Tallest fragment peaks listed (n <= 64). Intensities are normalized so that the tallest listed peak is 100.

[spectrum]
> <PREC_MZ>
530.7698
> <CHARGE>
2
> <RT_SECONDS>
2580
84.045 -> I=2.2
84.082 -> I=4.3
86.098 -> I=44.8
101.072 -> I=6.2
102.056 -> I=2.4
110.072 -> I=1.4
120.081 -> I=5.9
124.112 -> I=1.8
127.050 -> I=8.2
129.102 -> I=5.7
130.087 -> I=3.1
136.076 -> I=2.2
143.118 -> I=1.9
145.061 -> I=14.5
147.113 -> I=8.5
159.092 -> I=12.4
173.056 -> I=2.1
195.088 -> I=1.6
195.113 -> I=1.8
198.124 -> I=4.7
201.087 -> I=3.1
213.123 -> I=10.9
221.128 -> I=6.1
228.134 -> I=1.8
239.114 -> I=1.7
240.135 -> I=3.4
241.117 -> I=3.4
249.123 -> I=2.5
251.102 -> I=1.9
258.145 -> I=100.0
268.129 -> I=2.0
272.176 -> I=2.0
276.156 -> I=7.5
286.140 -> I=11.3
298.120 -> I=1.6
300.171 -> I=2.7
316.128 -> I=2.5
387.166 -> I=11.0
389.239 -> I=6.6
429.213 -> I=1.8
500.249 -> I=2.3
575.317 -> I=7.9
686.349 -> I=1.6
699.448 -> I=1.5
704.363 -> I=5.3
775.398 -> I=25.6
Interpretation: [Carbamidomethyl]-DLAEWLEK [moderate] or D[Carbamidomethyl]LAEWLEK [very weak]
Same sequence; the site is what is uncertain.
Species: Homo sapiens; Neutral mass: 1059.525 Da
What each peak is (top candidate): E-H2O immonium = 84.045, K-NH3 immonium = 84.082, L/I immonium = 86.098, E immonium = 102.056, y1-H2O = 129.102, y1-NH3 = 130.087, a1 = 145.061, y1 = 147.113, W immonium = 159.092, b1 = 173.056, internal AE = 201.087, a2 = 258.145, b2-H2O = 268.129, internal WL-CO = 272.176, y2 = 276.156, b2 = 286.140, internal EW-H2O = 298.120, internal WL = 300.171, internal EW = 316.128, internal AEW = 387.166, y3 = 389.239, internal EWL = 429.213, internal LAEW = 500.249, y4 = 575.317, y5-H2O = 686.349, y5 = 704.363, y6 = 775.398

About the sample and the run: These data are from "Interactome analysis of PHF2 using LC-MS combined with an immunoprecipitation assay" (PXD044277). The sample was obtained from Homo sapiens. Sample details: strain: HepG2; material: cells; genotype: overexpression of Flag/SBP-tagged PHF2; extract: streptavidin affinity pull-down; treatment: bait: Flag/SBP-PHF2. The peptides result from digestion with trypsin. Note that the data were acquired on Q Exactive with HCD fragmentation.